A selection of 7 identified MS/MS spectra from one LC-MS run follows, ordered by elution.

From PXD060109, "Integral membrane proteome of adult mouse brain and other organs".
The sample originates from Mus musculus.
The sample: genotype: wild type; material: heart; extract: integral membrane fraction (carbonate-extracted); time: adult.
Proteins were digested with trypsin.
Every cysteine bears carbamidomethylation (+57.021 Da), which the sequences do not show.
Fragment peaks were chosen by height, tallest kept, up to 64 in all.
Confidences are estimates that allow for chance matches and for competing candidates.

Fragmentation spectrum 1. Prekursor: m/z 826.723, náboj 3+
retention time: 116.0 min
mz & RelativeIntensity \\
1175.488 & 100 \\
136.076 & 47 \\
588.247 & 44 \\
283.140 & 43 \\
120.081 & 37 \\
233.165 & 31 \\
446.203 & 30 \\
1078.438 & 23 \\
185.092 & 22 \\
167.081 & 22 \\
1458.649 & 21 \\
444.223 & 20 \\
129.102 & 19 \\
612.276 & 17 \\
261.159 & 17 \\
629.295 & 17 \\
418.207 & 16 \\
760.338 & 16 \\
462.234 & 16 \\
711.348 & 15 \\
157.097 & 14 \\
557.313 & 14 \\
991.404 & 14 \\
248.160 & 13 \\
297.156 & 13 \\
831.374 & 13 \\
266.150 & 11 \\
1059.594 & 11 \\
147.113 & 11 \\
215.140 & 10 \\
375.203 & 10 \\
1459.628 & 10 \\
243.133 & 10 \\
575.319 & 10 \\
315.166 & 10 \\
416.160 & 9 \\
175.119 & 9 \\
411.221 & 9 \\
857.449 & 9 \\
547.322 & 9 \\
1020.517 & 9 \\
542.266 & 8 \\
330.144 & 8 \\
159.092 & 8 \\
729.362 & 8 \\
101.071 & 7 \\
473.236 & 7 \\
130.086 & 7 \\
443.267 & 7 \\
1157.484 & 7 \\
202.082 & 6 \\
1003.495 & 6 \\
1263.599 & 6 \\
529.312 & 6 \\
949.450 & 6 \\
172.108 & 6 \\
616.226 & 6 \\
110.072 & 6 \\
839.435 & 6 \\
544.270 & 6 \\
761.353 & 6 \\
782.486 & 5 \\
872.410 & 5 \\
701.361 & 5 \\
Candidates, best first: {"FINSLPGQYPSVPSCAMSMYTK": 0.99}
Molecular formula: C110H168N26O33S3 | Calculated mass: 2477.1429 Da | Protein match: Mitochondrial brown fat uncoupling protein 1 (Ucp1, P12242) | Position in protein: 240-261 | Taxon: Mus musculus | Order not shown by the fragments: F1-I2, P6-Q8, P10-V12
Explained peaks: y1 = 147.113; y2 = 248.160; y3 = 411.221; y4 = 542.266; y5 = 629.295; y6 = 760.338; y7 = 831.374; y8 = 991.404; y9 = 1078.438; y10 = 1175.488; y10(2+) = 588.247; y13 = 1458.649; b2 = 261.159; b3 = 375.203; b4 = 462.234; b5 = 575.319; b8 = 857.449; b9 = 1020.517; y1-H2O = 129.102; y1-NH3 = 130.086; y5-NH3 = 612.276; y10-H2O = 1157.484; b4-H2O = 444.223; b5-H2O = 557.313; b8-H2O = 839.435; b9-NH3 = 1003.495; a2 = 233.165; a5 = 547.322; internal PS-CO = 157.097; internal PS-H2O = 167.081; internal PS = 185.092; internal NS = 202.082; internal PGQ = 283.140; internal INS-H2O = 297.156; internal INS = 315.166; internal PSCA = 416.160; internal PGQY = 446.203; imm(Q) = 101.071; imm(F) = 120.081; imm(Y) = 136.076

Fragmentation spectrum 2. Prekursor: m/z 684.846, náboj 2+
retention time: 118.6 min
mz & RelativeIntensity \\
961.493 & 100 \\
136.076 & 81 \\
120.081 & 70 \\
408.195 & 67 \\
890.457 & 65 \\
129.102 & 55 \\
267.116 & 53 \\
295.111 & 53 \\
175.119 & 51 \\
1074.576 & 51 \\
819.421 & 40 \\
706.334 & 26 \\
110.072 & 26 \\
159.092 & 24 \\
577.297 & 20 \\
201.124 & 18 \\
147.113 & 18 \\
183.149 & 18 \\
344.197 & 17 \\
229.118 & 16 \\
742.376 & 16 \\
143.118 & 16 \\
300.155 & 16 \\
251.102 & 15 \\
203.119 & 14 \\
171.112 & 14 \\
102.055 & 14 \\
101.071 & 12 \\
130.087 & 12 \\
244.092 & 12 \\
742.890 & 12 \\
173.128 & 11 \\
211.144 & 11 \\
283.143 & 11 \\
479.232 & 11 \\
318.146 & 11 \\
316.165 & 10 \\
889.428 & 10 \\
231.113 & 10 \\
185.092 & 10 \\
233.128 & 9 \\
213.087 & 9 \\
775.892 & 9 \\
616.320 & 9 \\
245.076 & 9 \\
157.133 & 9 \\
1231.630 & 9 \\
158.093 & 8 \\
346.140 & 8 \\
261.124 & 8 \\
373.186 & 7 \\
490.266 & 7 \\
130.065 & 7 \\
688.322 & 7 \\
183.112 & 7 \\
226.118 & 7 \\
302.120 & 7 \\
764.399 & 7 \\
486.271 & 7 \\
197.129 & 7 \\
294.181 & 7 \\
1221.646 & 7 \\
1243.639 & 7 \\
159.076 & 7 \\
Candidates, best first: {"M(ox)FLAALESSLDR": 0.99}
Molecular formula: C59H97N15O20S | Calculated mass: 1367.6755 Da | Protein match: Tripartite motif-containing protein 72 (Trim72, Q1XH17) | Position in protein: 181-192 | Taxon: Mus musculus | Order not shown by the fragments: S9-D11
Explained peaks: y1 = 175.119; y4 = 490.266; y5 = 577.297; y6 = 706.334; y7 = 819.421; y8 = 890.457; y9 = 961.493; y10 = 1074.576; y11 = 1221.646; b2 = 295.111; b3 = 408.195; b4 = 479.232; y1-NH3 = 158.093; y6-H2O = 688.322; b2-CH4SO = 231.113; b3-CH4SO = 344.197; b5-CH4SO = 486.271; a2 = 267.116; internal SL-CO = 173.128; internal SL-H2O = 183.112; internal SL = 201.124; internal LD = 229.118; imm(E) = 102.055; imm(F) = 120.081

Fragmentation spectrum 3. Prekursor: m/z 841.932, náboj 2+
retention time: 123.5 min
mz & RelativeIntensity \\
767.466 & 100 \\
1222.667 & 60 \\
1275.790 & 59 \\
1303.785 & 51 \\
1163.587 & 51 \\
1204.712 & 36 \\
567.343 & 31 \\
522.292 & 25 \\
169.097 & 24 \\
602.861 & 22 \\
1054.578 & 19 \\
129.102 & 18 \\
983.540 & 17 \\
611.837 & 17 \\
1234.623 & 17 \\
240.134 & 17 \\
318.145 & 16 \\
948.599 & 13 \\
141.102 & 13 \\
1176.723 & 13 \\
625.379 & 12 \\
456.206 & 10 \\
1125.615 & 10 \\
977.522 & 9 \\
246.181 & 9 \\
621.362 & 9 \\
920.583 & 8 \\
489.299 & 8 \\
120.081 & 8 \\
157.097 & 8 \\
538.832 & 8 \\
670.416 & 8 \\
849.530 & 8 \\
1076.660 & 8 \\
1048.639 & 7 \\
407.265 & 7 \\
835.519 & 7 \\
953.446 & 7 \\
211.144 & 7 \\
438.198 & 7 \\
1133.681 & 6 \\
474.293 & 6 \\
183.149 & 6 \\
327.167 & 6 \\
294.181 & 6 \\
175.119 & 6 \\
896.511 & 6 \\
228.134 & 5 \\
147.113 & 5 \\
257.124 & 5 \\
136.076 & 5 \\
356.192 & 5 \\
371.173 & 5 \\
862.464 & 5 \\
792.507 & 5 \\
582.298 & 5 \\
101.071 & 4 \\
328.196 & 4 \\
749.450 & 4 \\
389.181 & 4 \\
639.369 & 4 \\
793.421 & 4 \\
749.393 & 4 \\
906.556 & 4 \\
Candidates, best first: {"FSTIAPLCLTFQER": 0.90}
Molecular formula: C76H119N19O22S | Calculated mass: 1681.8498 Da | Protein match: Mitochondrial dynamics protein MID49 (Mief2, Q5NCS9) | Position in protein: 117-130 | Taxon: Mus musculus | Order not shown by the fragments: F1-I4, P6-L7, L9-E13
Explained peaks: y1 = 175.119; y6 = 793.421; y7 = 953.446; y9 = 1163.587; y9(2+) = 582.298; y10 = 1234.623; b3-H2O = 318.145; imm(Q) = 101.071; imm(F) = 120.081
Further peaks fit a co-eluting peptide: GVAGALRPLLQGAVPAASEPPVLDVK, 3+, precursor 842.49. Ions: y1 = 147.113; b2 = 157.097; b3 = 228.134; y2 = 246.181; b5 = 356.192; y4 = 474.293; b7 = 625.379; y6 = 670.416; y7 = 767.466; b9 = 835.519; y8 = 896.511; b10 = 948.599; y9 = 983.540; y10 = 1054.578; b11 = 1076.660; y11 = 1125.615; b12 = 1133.681; b13 = 1204.712; y12 = 1222.667; b14 = 1303.785

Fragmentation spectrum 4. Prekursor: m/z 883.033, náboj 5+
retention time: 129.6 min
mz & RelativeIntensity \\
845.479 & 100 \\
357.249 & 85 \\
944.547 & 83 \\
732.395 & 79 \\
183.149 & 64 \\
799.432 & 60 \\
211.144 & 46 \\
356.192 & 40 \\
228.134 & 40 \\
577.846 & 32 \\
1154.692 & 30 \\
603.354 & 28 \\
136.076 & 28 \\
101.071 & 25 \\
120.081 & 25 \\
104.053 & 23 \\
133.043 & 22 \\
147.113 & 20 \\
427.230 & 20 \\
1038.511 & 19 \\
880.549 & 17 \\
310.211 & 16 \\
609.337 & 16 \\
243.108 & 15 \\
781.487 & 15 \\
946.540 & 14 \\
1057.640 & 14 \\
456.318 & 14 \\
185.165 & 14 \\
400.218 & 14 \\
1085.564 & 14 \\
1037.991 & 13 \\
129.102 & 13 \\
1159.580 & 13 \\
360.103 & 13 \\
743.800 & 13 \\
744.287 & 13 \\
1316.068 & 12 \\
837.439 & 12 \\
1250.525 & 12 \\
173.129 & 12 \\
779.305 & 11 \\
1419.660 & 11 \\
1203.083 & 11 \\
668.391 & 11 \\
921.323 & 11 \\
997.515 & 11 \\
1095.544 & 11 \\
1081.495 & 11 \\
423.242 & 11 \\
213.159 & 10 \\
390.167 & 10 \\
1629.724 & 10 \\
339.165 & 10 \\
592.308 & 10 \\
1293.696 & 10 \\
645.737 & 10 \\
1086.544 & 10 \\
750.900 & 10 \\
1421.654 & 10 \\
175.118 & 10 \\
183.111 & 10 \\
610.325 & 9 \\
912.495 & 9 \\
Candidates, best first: {"LNQATVTSNRPGLFYGQCSEICGSNHSFMPIVLEM(ox)VPLK": 0.90}
Molecular formula: C192H304N52O59S4 | Calculated mass: 4410.1269 Da | Order not shown by the fragments: L1-N2, T5-R10, P11-M29, P37-L38
Explained peaks: y1 = 147.113; y3 = 357.249; y4 = 456.318; y5 = 603.354; y6 = 732.395; y7 = 845.479; y7(2+) = 423.242; y8 = 944.547; y9 = 1057.640; y10 = 1154.692; y10(2+) = 577.846; b2 = 228.134; b3 = 356.192; b4 = 427.230; b10 = 1085.564; y1-H2O = 129.102; y8-CH4SO = 880.549; b3-NH3 = 339.165; b6-H2O = 609.337; internal PI-CO = 183.149; internal IV-CO = 185.165; internal PI = 211.144; internal IV = 213.159; internal NQ = 243.108; internal PIV = 310.211; internal LEM(ox) = 390.167; internal QATV = 400.218; imm(Q) = 101.071; imm(M) = 104.053; imm(F) = 120.081; imm(C(cam)) = 133.043; imm(Y) = 136.076

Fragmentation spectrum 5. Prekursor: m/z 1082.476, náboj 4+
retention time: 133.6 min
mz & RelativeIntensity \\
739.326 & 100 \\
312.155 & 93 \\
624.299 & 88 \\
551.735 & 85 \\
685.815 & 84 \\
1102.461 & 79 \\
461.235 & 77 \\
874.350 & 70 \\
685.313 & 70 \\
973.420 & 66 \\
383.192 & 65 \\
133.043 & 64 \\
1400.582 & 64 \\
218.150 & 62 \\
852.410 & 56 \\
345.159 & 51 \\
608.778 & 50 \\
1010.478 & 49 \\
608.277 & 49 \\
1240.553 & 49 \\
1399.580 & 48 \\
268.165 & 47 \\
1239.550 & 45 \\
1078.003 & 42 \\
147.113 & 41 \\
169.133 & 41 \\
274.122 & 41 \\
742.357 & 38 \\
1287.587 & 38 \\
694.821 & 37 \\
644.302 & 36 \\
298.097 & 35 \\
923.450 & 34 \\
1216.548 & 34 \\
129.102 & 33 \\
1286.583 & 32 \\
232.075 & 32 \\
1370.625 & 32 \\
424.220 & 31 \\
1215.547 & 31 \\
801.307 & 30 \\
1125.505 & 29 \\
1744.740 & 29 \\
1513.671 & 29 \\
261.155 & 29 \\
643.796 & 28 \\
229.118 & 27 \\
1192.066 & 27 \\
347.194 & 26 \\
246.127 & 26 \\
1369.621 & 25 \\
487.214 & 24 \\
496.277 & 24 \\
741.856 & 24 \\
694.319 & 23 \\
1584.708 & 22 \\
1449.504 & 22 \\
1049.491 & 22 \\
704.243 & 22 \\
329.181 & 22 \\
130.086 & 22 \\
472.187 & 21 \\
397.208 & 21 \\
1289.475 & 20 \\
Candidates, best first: {"CIYCGFCQEACPVDAIVEGPNFEFSTETHEELLYNK": 0.90}
Molecular formula: C189H276N46O63S4 | Calculated mass: 4325.8690 Da | Protein match: NADH dehydrogenase [ubiquinone] iron-sulfur protein 8, mitochondrial (Ndufs8, Q8K3J1) | Position in protein: 152-187 | Taxon: Mus musculus | Order not shown by the fragments: C1-I2, Y3-F6, C7-A10, P12-I16, V17-E18, P20-L33
Explained peaks: y1 = 147.113; y2 = 261.155; y3 = 424.220; y17(2+) = 1049.491; y18(2+) = 1078.003; y20(2+) = 1192.066; b2 = 274.122; b6 = 801.307; b10 = 1289.475; b11 = 1449.504; y1-H2O = 129.102; y1-NH3 = 130.086; a1 = 133.043; a2 = 246.127
Further peaks fit a co-eluting peptide: CHQYDGLVELATICALCNDSALDYNEAK, 3+, precursor 1081.82. Ions: y2 = 218.150; b2 = 298.097; y3 = 347.194; y4 = 461.235; y5 = 624.299; b5 = 704.243; y6 = 739.326; y7 = 852.410; b7 = 874.350; y8 = 923.450; b8 = 973.420; y9 = 1010.478; b9 = 1102.461; y10 = 1125.505; b10 = 1215.547; y11 = 1239.550; b11 = 1286.583; y12 = 1399.580

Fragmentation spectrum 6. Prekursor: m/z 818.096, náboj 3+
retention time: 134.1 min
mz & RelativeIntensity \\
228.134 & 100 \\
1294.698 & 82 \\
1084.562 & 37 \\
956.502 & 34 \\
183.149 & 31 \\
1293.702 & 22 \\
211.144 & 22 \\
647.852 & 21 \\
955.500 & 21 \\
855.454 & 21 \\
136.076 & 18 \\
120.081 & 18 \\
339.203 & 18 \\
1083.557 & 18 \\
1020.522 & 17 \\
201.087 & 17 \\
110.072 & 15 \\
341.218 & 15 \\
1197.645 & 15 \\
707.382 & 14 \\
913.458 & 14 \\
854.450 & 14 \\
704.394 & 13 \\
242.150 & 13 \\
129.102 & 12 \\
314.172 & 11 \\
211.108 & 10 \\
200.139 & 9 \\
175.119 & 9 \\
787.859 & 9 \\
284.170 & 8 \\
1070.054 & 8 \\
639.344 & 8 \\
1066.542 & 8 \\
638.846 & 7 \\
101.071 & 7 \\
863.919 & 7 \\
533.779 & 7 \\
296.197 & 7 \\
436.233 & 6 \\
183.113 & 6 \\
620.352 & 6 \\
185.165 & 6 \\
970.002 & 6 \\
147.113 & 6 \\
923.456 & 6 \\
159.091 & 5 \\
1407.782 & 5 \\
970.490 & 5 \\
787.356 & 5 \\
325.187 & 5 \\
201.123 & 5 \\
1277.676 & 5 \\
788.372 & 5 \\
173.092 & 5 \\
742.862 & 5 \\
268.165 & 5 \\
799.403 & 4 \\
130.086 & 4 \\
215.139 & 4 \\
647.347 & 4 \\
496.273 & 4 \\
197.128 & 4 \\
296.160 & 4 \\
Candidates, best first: {"EAIVTLVELGDDWERTEVLHK": 0.99}
Molecular formula: C109H174N28O36 | Calculated mass: 2451.2646 Da | Protein match: Spectrin alpha chain, erythrocytic 1 (Spta1, P08032) | Position in protein: 176-196 | Taxon: Mus musculus | Order not shown by the fragments: E1-A2, V7-E8, G10-D12, W13-L19
Explained peaks: y1 = 147.113; y2 = 284.170; y9 = 1197.645; y12(2+) = 742.862; y13(2+) = 799.403; y15(2+) = 913.458; y16(2+) = 970.002; y17(2+) = 1020.522; y18(2+) = 1070.054; b2 = 201.087; b3 = 314.172; y1-H2O = 129.102; y1-NH3 = 130.086; b3-H2O = 296.160; b5-H2O = 496.273; a2 = 173.092; imm(H) = 110.072; imm(W) = 159.091
Further peaks fit a co-eluting peptide: INLPIQTFSALNFR, 2+, precursor 817.46. Ions: y1 = 175.119; b2 = 228.134; b3 = 341.218; y3 = 436.233; y5 = 620.352; y6 = 707.382; y7 = 854.450; y8 = 955.500; y9 = 1083.557; y11 = 1293.702

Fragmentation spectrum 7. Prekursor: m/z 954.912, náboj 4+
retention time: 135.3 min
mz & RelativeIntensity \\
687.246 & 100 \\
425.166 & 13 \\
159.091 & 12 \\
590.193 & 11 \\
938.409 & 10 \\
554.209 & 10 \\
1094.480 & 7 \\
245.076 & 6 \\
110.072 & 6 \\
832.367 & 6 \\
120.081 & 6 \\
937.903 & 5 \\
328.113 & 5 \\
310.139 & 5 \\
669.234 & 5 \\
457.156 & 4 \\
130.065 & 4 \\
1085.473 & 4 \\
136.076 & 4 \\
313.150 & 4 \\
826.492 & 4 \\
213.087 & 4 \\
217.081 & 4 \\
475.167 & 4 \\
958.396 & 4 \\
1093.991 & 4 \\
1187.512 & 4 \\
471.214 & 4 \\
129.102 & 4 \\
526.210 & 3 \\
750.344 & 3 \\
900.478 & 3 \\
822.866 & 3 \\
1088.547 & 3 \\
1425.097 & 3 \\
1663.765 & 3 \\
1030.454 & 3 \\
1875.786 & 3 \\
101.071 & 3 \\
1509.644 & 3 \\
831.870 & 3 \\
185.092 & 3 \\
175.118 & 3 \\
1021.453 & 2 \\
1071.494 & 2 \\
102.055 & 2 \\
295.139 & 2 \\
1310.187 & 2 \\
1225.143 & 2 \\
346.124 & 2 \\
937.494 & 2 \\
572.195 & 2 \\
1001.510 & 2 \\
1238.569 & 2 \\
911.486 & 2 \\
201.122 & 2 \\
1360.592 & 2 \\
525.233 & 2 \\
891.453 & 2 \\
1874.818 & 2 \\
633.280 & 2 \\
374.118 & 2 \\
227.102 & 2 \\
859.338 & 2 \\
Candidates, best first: {"FWHDSDAVLGHFSYPDPSQWTDEELGIPPDDED": 0.90}
Molecular formula: C172H230N40O60 | Calculated mass: 3815.6176 Da | Protein match: NADH dehydrogenase [ubiquinone] 1 beta subcomplex subunit 2, mitochondrial (Ndufb2, Q9CPU2) | Position in protein: 73-105 | Taxon: Mus musculus | Order not shown by the fragments: F1-H3, D4-A7, G10-H11, F12-S13, P15-D16, P17-Q19, W20-I27, P29-D33
Explained peaks: y5 = 590.193; y6 = 687.246; b3 = 471.214; b7 = 859.338; b8 = 958.396; b9 = 1071.494; b11(2+) = 633.280; b13(2+) = 750.344; b14(2+) = 831.870; b16 = 1874.818; b16(2+) = 937.903; b19(2+) = 1093.991; y2-H2O = 245.076; y6-H2O = 669.234; b3-H2O(2+) = 227.102; b14-H2O(2+) = 822.866; b19-NH3(2+) = 1085.473; internal PS = 185.092; internal PD = 213.087; internal TD = 217.081; internal PSQ-H2O = 295.139; internal PDP = 310.139; internal PSQ = 313.150; internal PDD = 328.113; internal TDE = 346.124; internal DEE = 374.118; internal PPDD = 425.166; internal PDDE = 457.156; internal TDEE = 475.167; internal PDPSQ = 525.233; internal PPDDE = 554.209; imm(Q) = 101.071; imm(E) = 102.055; imm(H) = 110.072; imm(F) = 120.081; imm(Y) = 136.076; imm(W) = 159.091; b16(2+) M+1 = 938.409